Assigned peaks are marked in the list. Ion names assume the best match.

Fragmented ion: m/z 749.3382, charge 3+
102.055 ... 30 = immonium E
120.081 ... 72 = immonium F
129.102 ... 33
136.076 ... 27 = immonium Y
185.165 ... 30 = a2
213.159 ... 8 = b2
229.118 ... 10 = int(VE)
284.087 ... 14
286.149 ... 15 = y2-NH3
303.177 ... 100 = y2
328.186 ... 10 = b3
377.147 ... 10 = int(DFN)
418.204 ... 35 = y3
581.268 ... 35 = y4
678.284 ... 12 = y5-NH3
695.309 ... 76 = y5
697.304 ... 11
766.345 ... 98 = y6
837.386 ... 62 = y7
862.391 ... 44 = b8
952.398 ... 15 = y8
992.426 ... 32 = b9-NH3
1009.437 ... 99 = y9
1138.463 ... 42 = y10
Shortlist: {"LVDFNTGDFVEGDAANYDQR": "99%"}
Modifications: none
Chemical formula: C97H140N26O36
Monoisotopic mass: 2244.9924 Da
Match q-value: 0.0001
Source protein: Na(+)-translocating NADH-quinone reductase subunit C (nqrC, P0C6E0)
Neutral mass: 2244.993 Da

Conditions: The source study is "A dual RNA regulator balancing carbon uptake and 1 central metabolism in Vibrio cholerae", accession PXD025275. Origin (species): Vibrio cholerae O1 biovar El Tor str. N16961. Sample details: material: cell lysate immunoprecipitate; genotype: wild type with SPA-tagged vcdP over-expression plasmid; treatment: anti-FLAG pull-down; medium: LB; time: mid-log phase. Digestion: trypsin. MS instrument: Q Exactive Plus | fragmentation: HCD.